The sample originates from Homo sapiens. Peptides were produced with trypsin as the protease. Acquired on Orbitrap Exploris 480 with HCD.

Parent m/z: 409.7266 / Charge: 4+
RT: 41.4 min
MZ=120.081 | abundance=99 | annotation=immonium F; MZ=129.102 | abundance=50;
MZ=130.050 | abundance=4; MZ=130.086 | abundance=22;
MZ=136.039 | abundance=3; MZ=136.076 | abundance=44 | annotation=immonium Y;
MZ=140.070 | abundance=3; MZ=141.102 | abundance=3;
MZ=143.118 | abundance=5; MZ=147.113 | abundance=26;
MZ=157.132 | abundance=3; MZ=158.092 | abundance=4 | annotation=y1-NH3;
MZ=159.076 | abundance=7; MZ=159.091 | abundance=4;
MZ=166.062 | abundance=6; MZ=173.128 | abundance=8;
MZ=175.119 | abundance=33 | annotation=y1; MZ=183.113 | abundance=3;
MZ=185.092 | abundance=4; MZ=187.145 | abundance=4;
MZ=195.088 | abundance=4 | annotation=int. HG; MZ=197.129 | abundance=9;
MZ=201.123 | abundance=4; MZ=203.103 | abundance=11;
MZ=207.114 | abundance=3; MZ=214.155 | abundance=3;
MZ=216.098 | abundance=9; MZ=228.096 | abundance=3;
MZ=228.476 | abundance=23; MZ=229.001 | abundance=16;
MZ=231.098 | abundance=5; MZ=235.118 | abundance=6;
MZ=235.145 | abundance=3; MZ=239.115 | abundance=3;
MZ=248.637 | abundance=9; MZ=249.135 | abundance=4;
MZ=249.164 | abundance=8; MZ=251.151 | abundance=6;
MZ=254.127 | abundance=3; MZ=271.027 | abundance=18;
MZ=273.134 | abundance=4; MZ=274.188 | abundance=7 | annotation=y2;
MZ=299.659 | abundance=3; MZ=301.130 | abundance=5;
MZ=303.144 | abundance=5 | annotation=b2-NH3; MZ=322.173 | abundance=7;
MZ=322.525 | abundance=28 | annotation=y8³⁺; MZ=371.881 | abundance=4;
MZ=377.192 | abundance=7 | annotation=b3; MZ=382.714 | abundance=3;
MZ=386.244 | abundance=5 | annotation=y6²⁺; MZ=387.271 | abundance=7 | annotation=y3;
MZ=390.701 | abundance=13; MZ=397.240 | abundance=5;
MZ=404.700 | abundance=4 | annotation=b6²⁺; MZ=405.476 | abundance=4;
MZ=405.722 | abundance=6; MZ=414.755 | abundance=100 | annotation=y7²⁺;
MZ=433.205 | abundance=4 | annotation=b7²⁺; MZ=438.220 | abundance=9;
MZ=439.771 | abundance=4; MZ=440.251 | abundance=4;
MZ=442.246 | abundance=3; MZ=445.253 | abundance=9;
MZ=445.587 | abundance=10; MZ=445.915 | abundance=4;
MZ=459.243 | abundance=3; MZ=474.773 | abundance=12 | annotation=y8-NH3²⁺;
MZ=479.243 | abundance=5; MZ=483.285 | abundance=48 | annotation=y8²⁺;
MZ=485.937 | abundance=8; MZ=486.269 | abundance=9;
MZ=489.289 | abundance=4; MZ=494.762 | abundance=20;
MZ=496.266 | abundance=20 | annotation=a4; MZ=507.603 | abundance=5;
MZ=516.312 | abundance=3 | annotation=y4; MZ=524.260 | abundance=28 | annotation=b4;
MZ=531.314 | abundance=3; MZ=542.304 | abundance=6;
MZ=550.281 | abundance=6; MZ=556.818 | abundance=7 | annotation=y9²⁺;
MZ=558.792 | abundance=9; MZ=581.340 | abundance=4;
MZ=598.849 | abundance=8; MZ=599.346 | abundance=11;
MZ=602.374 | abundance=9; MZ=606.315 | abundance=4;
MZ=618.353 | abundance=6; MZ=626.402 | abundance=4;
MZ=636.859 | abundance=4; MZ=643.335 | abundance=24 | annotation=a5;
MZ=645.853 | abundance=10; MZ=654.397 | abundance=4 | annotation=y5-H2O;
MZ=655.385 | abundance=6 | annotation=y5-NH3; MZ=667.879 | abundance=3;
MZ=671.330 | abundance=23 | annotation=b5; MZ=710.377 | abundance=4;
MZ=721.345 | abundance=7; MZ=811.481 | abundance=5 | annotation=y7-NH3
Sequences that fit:
1. YRGFFHGVREIVR - very strong
PTMs: none | Elemental formula: C76H114N24O17 | Theoretical neutral mass: 1634.8794 Da | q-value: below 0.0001 | Protein match: Tricarboxylate transport protein, mitochondrial (SLC25A1, P53007) | Location: 161-173 | Taxon: Homo sapiens | Order not fixed by the main ion series: Y1-G3, V8-R9